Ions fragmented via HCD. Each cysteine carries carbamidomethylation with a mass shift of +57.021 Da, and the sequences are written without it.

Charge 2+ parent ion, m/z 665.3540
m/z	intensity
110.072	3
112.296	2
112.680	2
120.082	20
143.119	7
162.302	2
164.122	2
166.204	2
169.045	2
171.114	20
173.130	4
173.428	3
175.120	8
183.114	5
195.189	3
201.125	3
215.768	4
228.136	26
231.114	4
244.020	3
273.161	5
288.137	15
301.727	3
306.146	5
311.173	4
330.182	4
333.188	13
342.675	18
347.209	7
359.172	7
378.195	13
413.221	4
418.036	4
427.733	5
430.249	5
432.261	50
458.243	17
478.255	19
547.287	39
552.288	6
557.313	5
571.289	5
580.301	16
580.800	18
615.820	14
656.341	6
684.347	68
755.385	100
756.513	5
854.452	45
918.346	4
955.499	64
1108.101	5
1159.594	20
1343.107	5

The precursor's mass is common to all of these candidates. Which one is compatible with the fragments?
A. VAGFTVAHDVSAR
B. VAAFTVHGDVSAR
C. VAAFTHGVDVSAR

Chosen: A (VAGFTVAHDVSAR).

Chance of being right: 99%
Fragment assignments: {"175.120": "y1", "333.188": "y3", "432.261": "y4", "547.287": "y5", "684.347": "y6", "342.675": "y6^2", "755.385": "y7", "378.195": "y7^2", "854.452": "y8", "427.733": "y8^2", "955.499": "y9", "478.255": "y9^2", "1159.594": "y11", "580.301": "y11^2", "615.820": "y12^2", "171.114": "b2", "228.136": "b3", "571.289": "y11-H2O^2", "458.243": "b5-H2O", "557.313": "b6-H2O", "143.119": "a2", "656.341": "parent-H2O^2", "173.130": "int TV-CO", "183.114": "int TV-H2O", "201.125": "int TV", "288.137": "int GFT-H2O", "306.146": "int GFT", "110.072": "H immonium", "120.082": "F immonium", "580.800": "y11^2 iso1"}